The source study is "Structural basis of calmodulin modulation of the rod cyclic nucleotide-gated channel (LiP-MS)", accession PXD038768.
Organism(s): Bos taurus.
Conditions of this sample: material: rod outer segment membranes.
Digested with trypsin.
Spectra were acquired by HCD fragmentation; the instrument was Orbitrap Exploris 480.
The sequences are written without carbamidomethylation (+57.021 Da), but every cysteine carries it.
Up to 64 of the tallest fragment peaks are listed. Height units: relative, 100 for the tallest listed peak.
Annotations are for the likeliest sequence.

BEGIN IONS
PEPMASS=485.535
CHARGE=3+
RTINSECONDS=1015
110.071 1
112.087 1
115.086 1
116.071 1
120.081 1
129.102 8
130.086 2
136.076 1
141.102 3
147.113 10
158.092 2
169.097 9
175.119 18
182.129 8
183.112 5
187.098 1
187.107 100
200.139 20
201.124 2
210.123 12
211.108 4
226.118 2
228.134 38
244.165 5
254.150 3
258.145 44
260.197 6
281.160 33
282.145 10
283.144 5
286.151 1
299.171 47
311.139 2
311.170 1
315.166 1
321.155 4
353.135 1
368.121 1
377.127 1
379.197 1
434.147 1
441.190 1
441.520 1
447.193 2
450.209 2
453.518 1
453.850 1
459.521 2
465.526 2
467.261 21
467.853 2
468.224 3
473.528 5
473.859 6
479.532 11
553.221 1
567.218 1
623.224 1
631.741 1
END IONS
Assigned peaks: nothing assigned
Likeliest peptide: none found
Observed mass: 1453.583 Da